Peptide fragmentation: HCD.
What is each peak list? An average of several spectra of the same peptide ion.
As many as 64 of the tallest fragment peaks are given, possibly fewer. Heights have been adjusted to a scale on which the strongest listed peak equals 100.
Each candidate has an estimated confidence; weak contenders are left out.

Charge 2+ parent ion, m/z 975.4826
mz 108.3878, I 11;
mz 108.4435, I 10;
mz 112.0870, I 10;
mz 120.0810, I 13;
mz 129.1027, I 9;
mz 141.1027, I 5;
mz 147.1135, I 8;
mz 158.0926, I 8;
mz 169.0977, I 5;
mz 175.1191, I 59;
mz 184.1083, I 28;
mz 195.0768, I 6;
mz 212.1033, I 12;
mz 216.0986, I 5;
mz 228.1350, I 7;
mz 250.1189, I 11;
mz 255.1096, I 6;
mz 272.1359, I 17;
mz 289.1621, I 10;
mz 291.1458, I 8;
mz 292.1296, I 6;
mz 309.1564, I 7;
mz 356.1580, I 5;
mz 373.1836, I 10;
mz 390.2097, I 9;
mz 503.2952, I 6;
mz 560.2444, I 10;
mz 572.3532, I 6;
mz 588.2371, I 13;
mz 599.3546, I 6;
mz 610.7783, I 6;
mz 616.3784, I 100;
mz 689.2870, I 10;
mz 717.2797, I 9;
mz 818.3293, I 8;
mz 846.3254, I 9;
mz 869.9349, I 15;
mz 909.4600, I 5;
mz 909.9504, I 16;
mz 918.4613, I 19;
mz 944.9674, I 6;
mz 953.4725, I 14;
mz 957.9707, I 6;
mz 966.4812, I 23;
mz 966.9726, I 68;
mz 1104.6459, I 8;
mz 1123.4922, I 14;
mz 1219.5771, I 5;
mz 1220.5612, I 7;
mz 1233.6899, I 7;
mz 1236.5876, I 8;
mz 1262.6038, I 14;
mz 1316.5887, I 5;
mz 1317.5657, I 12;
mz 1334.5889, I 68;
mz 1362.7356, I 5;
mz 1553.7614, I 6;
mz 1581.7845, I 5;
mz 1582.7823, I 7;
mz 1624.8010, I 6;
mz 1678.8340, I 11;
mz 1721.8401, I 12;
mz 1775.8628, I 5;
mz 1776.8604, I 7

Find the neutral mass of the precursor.
Evaluating 2 × (m/z − 1.00728) gives 1948.951 Da.

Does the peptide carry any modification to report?
Yes. The peptide carries the following: a sodium ion in place of a proton on E6.

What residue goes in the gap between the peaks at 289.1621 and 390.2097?
The step is 101.0476; threonine (T) has residue mass 101.0477 and matches it.

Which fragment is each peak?
175.12 = y1 | 289.16 = y2 | 390.21 = y3 | 503.30 = y4 | 616.38 = y5 | 1104.65 = y9 | 1233.69 = y10 | 1362.74 = y11 | 869.93 = y15²⁺ | 918.46 = y16²⁺ | 212.10 = b2 | 309.16 = b3 | 588.24 = b6 | 717.28 = b7 | 846.33 = b8 | 1334.59 = b12 | 1775.86 = b16 | 158.09 = y1-NH3 | 272.14 = y2-NH3 | 373.18 = y3-NH3 | 599.35 = y5-NH3 | 1553.76 = y13-NH3 | 1721.84 = y15-NH3 | 909.46 = y16-H2O²⁺ | 909.95 = y16-NH3²⁺ | 195.08 = b2-NH3 | 291.15 = b3-H2O | 292.13 = b3-NH3 | 1316.59 = b12-H2O | 1317.57 = b12-NH3 | 184.11 = a2 | 560.24 = a6 | 689.29 = a7 | 818.33 = a8 | 966.48 = prec-H2O²⁺ | 966.97 = prec-NH3²⁺ | 141.10 = internal-PA-CO | 169.10 = internal-PA | 216.10 = internal-TN | 112.09 = imm. R-NH3 | 120.08 = imm. F | 1776.86 = b16 13C

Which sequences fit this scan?
NPPAGEEEFLLDLLTNR with a sodium ion in place of a proton (+21.982 Da) (unlocalised)
Reliability: 0.99